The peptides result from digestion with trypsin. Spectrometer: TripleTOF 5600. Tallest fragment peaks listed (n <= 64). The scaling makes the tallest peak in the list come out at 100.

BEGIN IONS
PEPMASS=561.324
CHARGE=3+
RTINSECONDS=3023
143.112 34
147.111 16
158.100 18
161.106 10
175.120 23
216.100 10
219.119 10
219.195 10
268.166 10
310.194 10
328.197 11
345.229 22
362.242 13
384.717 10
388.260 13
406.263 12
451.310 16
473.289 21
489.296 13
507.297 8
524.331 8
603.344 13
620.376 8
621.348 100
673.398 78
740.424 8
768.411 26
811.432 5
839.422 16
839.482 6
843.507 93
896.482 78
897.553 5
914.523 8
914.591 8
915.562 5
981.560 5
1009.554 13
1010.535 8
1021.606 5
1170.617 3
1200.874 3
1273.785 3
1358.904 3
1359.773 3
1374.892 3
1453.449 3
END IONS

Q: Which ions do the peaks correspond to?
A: y1 175.120 | y3 345.229 | y4 473.289 | y6 673.398 | y8 843.507 | b1 406.263 | b3 621.348 | b4 768.411 | b6 896.482 | b7 1009.554 | y3-NH3 328.197 | b2-H2O 489.296 | b3-H2O 603.344 | a4 740.424 | internal TN 216.100

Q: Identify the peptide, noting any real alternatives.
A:
1. (itraq8)-TTNFAGILSQGLR	99%

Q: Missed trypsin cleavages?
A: None were missed.

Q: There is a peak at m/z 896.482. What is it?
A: The ion b6 gives the peak at m/z 896.482; it corresponds to the first 6 residues (TTNFAG), charge 1+.